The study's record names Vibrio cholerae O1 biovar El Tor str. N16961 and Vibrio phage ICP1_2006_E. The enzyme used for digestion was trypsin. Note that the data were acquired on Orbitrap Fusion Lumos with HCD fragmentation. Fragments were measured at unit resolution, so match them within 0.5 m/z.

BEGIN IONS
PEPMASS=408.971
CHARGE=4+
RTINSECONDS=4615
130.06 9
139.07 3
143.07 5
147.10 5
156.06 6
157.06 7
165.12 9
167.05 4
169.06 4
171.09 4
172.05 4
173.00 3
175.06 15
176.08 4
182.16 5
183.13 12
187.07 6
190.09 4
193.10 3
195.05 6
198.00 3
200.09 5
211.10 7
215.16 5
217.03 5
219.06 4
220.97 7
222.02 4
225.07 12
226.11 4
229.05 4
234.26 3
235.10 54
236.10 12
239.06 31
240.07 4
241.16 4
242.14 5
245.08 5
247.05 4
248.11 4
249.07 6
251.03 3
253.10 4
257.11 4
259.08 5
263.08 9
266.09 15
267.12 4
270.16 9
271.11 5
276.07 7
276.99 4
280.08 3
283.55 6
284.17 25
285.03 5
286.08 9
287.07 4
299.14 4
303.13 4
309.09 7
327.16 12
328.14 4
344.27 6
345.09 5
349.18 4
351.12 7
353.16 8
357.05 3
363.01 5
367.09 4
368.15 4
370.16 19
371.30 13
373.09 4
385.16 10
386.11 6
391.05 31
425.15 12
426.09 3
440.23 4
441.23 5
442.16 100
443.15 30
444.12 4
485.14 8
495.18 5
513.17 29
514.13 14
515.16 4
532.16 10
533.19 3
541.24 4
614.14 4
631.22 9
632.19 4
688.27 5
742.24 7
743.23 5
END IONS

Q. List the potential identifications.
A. RLGDAVDFQVFTHK
Reliability: confident
Competing matches: nothing close

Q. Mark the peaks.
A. 130.06 y1-NH3, 147.10 y1, 242.14 a2, 266.09 y2-H2O, 270.16 b2, 284.17 y2, 299.14 a3, 327.16 b3, 385.16 y3, 425.15 b4-NH3, 426.09 b4-NH3 isotope, 442.16 b4, 443.15 b4 isotope, 513.17 b5, 532.16 y4, 533.19 y4 isotope, 631.22 y5, 632.19 y5 isotope

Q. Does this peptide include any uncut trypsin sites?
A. It contains 1, located after R1.